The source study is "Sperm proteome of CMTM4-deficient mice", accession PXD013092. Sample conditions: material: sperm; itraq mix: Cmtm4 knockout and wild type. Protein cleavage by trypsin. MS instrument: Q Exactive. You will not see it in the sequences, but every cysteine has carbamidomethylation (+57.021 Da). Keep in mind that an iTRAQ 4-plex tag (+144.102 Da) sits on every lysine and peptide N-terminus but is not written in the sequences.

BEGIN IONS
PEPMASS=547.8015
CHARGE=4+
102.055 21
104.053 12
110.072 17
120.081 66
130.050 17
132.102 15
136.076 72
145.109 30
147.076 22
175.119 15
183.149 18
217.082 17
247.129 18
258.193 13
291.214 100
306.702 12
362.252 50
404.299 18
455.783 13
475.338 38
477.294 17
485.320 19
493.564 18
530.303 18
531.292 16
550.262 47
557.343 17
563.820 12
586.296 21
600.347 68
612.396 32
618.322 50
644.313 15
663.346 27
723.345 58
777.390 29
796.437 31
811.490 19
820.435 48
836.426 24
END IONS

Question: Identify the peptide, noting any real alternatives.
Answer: LVQDYGLESEVAQHLAK
Est. probability: 99%
Close rivals: none

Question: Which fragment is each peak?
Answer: 102.06 [imm(E)] | 110.07 [imm(H)] | 136.08 [imm(Y)] | 145.11 [cleaved tag] | 217.08 [internal-ES] | 258.19 [b1] | 291.21 [y1] | 306.70 [y4(2+)] | 362.25 [y2] | 455.78 [y7(2+)] | 475.34 [y3] | 485.32 [b3] | 563.82 [y9(2+)] | 600.35 [b4] | 612.40 [y4] | 811.49 [y6] | 820.44 [b6]

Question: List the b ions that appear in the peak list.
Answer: b1, b3, b4 and b6.